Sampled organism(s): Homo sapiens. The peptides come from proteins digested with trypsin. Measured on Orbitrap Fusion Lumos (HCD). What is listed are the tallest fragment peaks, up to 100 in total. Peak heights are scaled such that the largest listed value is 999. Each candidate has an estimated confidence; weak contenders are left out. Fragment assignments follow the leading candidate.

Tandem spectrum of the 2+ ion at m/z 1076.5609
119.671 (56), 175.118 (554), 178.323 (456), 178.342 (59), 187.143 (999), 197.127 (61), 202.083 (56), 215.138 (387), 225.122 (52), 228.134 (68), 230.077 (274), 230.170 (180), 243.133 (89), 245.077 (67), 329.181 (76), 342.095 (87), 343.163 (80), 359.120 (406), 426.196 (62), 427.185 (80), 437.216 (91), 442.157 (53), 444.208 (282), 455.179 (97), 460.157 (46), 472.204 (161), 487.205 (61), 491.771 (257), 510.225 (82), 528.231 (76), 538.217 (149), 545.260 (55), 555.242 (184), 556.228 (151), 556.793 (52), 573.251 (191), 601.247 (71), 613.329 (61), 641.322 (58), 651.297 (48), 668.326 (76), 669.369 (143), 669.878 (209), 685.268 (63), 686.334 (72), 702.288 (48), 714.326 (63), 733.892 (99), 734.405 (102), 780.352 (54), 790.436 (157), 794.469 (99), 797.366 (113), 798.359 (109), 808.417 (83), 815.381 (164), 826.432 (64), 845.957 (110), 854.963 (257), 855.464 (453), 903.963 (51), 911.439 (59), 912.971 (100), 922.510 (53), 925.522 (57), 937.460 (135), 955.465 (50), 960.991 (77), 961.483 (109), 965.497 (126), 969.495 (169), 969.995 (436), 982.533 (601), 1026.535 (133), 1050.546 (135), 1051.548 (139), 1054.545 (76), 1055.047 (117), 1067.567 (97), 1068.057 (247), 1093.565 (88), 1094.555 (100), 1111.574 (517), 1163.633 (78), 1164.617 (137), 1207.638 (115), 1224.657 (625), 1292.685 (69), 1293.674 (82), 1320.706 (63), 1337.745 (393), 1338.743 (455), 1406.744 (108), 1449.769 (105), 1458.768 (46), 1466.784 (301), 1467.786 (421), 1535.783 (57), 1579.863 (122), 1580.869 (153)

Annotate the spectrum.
[(175.118, "y1 +R"), (437.216, "y3 +FD"), (794.469, "y4 +K[TMT6plex]"), (982.533, "y6 +GM"), (1111.574, "y7 +E"), (1224.657, "y8 +I"), (1337.745, "y9 +I"), (669.369, "y9++"), (1466.784, "y10 +E"), (733.892, "y10++"), (1579.863, "y11 +L"), (790.436, "y11++"), (854.963, "y12++ +E"), (969.495, "y14++ +ND"), (215.138, "b2 +TL"), (329.181, "b3 +N"), (444.208, "b4 +D"), (573.251, "b5 +E"), (686.334, "b6 +L"), (815.381, "b7 +E"), (965.497, "y6-NH3"), (1093.565, "y7-H2O"), (1094.555, "y7-NH3"), (1207.638, "y8-NH3"), (1320.706, "y9-NH3"), (1449.769, "y10-NH3"), (845.957, "y12-H2O++"), (903.963, "y13-NH3++"), (960.991, "y14-NH3++"), (197.127, "b2-H2O"), (426.196, "b4-H2O"), (427.185, "b4-NH3"), (555.242, "b5-H2O"), (556.228, "b5-NH3"), (668.326, "b6-H2O"), (797.366, "b7-H2O"), (911.439, "b8-NH3"), (187.143, "a2"), (545.260, "a5"), (1068.057, "prec-NH3++"), (202.083, "internal ND-CO"), (225.122, "internal EL-H2O"), (228.134, "internal LN"), (230.077, "internal ND"), (243.133, "internal EL"), (245.077, "internal DE"), (343.163, "internal LND"), (359.120, "internal NDE"), (472.204, "internal LNDE"), (487.205, "internal DELE"), (230.170, "tag ion"), (855.464, "y12++ iso1"), (1338.743, "y9 iso1"), (1467.786, "y10 iso1"), (1580.869, "y11 iso1")]

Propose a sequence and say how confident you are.
TLNDELEIIEGMK[TMT6plex]FDR, 99%